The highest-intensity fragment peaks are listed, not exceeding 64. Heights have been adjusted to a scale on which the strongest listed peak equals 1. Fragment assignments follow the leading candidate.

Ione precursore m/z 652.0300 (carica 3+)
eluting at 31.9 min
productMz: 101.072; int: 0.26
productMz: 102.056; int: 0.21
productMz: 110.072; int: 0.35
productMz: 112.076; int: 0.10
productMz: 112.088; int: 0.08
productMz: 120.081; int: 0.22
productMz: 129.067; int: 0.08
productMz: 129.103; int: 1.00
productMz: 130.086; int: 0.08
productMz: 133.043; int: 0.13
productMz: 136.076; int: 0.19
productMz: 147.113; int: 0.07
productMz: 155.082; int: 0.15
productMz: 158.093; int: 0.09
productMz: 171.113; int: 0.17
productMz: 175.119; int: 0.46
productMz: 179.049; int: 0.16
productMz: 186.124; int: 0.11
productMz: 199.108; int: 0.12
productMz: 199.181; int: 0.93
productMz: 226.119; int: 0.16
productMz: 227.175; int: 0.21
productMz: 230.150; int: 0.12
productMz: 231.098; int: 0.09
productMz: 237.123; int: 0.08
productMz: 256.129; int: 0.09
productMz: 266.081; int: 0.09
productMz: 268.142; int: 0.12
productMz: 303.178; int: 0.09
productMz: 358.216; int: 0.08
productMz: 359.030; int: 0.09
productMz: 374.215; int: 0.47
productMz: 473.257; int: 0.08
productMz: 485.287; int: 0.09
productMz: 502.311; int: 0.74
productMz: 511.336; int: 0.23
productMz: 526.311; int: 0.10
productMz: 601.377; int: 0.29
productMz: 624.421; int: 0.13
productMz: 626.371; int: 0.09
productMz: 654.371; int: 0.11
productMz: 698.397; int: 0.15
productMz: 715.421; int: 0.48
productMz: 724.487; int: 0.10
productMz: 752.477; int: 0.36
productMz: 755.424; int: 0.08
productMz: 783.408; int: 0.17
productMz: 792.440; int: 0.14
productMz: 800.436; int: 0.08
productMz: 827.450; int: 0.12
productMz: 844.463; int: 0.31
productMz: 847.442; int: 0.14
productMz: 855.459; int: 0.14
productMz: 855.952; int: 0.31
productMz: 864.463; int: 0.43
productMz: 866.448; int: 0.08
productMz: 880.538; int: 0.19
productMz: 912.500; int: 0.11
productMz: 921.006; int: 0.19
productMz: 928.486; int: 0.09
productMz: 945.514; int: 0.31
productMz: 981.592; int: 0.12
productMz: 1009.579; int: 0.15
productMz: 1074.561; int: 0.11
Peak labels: 175.119 = y1 +R, 303.178 = y2 +Q, 374.215 = y3 +A, 502.311 = y4 +K, 601.377 = y5 +V, 715.421 = y6 +N, 358.216 = y6 2+, 844.463 = y7 +E, 945.514 = y8 +T, 473.257 = y8 2+, 1074.561 = y9 +E, 800.436 = y13 2+, 864.463 = y14 2+ +Q, 921.006 = y15 2+ +I, 227.175 = b2 +LI, 511.336 = b4 +QR, 624.421 = b5 +L, 752.477 = b6 +Q, 880.538 = b7 +Q, 1009.579 = b8 +E, 158.093 = y1-NH3, 485.287 = y4-NH3, 698.397 = y6-NH3, 928.486 = y8-NH3, 855.459 = y14-H2O 2+, 855.952 = y14-NH3 2+, 912.500 = y15-NH3 2+, 199.181 = a2, 724.487 = a6, 981.592 = a8, 231.098 = int ET, 526.311 = int QRLQ, 101.072 = immonium Q, 102.056 = immonium E, 112.088 = immonium R-NH3
Best hit: LIQRLQQETENVKAQR
ID confidence: high
PTMs: none
Formula: C82H144N28O27
Monoisotopic mass: 1953.0756 Da
Precursor error: -3.8 ppm
Order not shown by the fragments: none

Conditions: The sample material stems from Homo sapiens. The study maps proteome changes in primary human peripheral blood mononuclear cells upon inflammatory stimulation and the counter-regulation by dexamethasone. This dataset holds the nuclear protein fraction of inflammation-stimulated cells from three donors, each split into four parts measured in duplicate. The sample: material: peripheral blood mononuclear cells; treatment: inflammatory stimulation; extract: nuclear proteins; method: Q Exactive LC-MS/MS. Proteolysis was carried out with trypsin. The peptide ions were fragmented by HCD.